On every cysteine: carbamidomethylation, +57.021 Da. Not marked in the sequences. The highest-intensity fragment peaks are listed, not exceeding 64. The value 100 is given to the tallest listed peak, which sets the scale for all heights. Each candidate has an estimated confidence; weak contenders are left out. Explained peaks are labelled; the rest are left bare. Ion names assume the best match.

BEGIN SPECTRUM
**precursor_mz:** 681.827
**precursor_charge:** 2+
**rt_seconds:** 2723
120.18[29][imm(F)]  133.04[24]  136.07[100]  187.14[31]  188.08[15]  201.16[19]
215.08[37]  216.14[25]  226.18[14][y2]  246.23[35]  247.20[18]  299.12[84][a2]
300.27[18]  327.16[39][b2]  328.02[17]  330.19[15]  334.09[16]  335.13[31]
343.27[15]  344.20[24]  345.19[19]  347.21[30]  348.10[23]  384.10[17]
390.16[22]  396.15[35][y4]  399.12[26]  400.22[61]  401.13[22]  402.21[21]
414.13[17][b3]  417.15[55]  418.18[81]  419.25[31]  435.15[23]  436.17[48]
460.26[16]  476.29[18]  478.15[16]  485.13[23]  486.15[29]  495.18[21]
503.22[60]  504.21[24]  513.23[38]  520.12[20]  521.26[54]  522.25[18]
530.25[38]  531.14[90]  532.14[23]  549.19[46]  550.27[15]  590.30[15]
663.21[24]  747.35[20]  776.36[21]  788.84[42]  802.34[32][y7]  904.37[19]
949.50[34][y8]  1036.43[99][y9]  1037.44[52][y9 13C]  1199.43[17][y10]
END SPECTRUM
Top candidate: YYSFNYEGIAK[Label:13C(6)15N(2)] [almost certain]
Modifications: a heavy SILAC label on K11 | Formula: C59[13C]6H87N11[15N]2O19 | Theoretical neutral mass: 1361.6383 Da | Explained intensity: 22% | Taxon: Sus scrofa | Order taken from the database: N5-E7, G8-I9, A10-K11

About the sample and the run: The biological source of the sample is Sus scrofa domesticus. Recorded for this sample: material: articular cartilage explant; medium: SILAC DMEM with 10% dialyzed FBS, heavy arginine and lysine. Digestion: trypsin. Fragmentation by HCD; spectra measured on Orbitrap Fusion Lumos. Fragment masses are of low resolution, good to about 0.5 m/z.